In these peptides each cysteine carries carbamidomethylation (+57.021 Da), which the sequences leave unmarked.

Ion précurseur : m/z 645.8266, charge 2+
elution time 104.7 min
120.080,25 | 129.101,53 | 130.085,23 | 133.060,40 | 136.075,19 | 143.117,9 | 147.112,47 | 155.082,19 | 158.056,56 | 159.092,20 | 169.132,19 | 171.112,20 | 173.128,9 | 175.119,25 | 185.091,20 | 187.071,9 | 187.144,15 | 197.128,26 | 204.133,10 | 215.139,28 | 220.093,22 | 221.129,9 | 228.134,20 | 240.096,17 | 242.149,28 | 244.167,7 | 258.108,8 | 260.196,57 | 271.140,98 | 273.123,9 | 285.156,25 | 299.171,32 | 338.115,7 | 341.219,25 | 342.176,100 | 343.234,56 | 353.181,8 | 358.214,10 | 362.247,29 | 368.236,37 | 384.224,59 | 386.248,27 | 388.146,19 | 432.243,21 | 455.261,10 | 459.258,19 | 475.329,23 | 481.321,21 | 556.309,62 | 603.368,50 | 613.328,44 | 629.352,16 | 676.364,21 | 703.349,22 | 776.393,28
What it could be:
1. [+43.0058]-NILMYGPPGTGK [fairly high, 90%]
Modified residues: carbamylation on the N-terminus
Cleavages seen: 9 of 11
From protein: ATPase family AAA domain-containing protein 3A (ATAD3A, Q9NVI7)
Protein positions: 347-358
Interpreted peaks: y1-H2O at 129.101, y1-NH3 at 130.085, imm Y at 136.075, y1 at 147.112, b1 at 158.056, y2 at 204.133, b2 at 271.140, int PPGT at 353.181, int ILM at 358.214, b3 at 384.224, y5 at 459.258, y6 at 556.309, y7 at 613.328, y8 at 776.393

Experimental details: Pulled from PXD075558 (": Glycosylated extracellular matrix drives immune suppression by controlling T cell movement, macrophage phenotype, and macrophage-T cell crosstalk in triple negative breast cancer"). The analysed material came from Homo sapiens. The proteins underwent trypsin digestion. The instrument in this experiment was Q Exactive.